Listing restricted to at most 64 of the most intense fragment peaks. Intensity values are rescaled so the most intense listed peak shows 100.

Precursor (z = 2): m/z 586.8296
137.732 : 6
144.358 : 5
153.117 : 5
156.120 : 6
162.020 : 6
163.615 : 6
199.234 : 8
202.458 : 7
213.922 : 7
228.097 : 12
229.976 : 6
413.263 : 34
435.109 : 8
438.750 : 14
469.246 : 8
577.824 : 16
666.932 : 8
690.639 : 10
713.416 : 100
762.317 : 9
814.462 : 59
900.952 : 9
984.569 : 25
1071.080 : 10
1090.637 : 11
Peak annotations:
y6 713.416
y7 +T 814.462
y9 +GL 984.569
b3-18 228.097
parent-18^2 577.824
Proposed sequence: STGLTPQIEVK
Confidence in the match: 90%
PTMs: none | Calculated monoisotopic mass: 1171.6449 Da | Precursor error: -0.2 ppm | Bonds covered: 3 of 10 | Measured neutral mass: 1171.645 Da

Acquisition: The material is from Arabidopsis thaliana. Digestion: trypsin. Analysis was carried out on Q Exactive. The peak lists were processed by MaxQuant, which moves fragments of known charge to their 1+ m/z.